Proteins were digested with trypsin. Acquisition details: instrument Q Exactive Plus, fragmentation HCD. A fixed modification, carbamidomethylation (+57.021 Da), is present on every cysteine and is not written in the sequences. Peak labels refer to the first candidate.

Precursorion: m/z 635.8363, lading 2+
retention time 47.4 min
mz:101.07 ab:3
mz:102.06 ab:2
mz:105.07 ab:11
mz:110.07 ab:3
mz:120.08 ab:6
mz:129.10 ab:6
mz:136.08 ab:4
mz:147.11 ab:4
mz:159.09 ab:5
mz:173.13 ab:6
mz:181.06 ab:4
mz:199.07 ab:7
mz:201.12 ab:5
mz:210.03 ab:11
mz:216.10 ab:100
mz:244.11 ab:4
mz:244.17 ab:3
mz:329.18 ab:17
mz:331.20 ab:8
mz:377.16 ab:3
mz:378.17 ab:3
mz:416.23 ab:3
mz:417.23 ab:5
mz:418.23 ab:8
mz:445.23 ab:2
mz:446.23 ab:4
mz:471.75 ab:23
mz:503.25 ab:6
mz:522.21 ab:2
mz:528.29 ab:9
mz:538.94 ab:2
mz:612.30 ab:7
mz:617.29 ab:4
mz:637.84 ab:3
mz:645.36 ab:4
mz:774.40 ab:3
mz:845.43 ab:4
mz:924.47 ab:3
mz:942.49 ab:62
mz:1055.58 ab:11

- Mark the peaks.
  y1: 147.11
y3: 331.20
y6: 645.36
y7: 774.40
y8: 845.43
y9: 942.49
y9^2+: 471.75
y10: 1055.58
y10^2+: 528.29
b2: 216.10
b3: 329.18
y1-H2O: 129.10
y9-H2O: 924.47
b2-NH3: 199.07
int PAESNL: 612.30
imm Q: 101.07
imm E: 102.06

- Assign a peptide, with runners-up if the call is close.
  SQLPAESNLPSK
Confidence: very high, 98%

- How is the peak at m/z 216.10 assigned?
  The peak at m/z 216.10 belongs to b2, i.e. the first 2 residues (SQ), charge 1+.

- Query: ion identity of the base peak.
  Peak m/z 216.10 -> b2: the first 2 residues (SQ), charge 1+.

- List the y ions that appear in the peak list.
  y1, y3, y6, y7, y8, y9 and y10.